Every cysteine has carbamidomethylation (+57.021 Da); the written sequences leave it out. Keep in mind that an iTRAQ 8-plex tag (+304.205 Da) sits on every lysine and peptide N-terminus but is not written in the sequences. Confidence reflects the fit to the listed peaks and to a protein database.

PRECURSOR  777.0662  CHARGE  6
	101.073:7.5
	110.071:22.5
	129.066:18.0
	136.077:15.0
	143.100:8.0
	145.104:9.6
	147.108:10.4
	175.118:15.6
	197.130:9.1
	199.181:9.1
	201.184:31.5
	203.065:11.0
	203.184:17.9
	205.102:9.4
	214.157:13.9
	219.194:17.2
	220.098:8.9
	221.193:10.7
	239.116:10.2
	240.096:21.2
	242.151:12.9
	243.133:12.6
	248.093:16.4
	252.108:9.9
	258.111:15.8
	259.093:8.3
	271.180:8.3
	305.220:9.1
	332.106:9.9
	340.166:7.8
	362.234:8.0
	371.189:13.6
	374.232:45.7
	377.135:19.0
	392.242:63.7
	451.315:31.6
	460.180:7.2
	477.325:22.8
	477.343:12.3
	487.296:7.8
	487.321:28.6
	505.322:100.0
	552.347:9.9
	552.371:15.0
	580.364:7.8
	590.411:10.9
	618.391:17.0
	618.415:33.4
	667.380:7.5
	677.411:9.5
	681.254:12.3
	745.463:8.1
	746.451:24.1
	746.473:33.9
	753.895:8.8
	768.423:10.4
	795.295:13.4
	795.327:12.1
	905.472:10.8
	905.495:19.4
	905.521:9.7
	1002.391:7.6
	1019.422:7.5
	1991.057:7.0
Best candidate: SLLQIGGGENEHNPLTMSDEQILEQIYTTHVHTDTK 0.90
Calculated monoisotopic mass: 4656.3591 Da
Error: -1.2 ppm
Explained intensity: 41%
Cleavages seen: 9 of 35
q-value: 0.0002
Organism: Arachis hypogaea
Measured neutral mass: 4656.354 Da
Residues the ladder does not order: I5-I26, Y27-V31, H32-T33
Fragment assignments: 451.315 y1 | 552.371 y2 | 667.380 y3 | 905.495 y5 | 753.895 y10^2 | 392.242 b1 | 505.322 b2 | 618.415 b3 | 746.473 b4 | 487.321 b2-18 | 477.343 a2 | 590.411 a3 | 332.106 int(SDE) | 371.189 int(EQI) | 110.071 imm. H | 136.077 imm. Y

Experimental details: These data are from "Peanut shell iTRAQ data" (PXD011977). The analysed material came from Arachis hypogaea. Sample conditions: run type: fraction series; material: shell; extract: high-pH reversed-phase peptide fraction; itraq channels: mixed treatment conditions. Proteolytic enzyme: trypsin. Instrument | TripleTOF 5600.